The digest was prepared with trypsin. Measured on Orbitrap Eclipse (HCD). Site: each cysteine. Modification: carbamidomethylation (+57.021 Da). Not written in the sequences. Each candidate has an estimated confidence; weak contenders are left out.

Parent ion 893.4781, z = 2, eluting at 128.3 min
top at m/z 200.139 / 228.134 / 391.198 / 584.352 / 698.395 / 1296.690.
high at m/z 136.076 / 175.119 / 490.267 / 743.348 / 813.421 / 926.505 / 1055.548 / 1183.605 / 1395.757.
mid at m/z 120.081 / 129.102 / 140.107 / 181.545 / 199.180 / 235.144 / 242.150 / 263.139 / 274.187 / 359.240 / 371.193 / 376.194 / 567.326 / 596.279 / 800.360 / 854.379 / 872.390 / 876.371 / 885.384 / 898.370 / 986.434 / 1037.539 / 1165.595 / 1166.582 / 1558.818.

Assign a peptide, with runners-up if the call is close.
{"NIYVLQELDNPGAK[Propionyl]R": "highly likely"}

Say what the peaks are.
y1 175.119
y2 359.240
y5 584.352
y6 698.395
y7 813.421
y8 926.505
y9 1055.548
y10 1183.605
y11 1296.690
y12 1395.757
y13 1558.818
b2 228.134
b3 391.198
b4 490.267
y5-NH3 567.326
y9-H2O 1037.539
y10-H2O 1165.595
y10-NH3 1166.582
a2 200.139
int(YV-CO) 235.144
int(LQ) 242.150
int(YV) 263.139
int(LQE) 371.193
immonium Y 136.076

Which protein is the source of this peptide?
X-ray repair cross-complementing protein 6 (XRCC6, P12956, Homo sapiens), residues 101 to 115.

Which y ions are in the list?
y1, y2, y5, y6, y7, y8, y9, y10, y11, y12 and y13.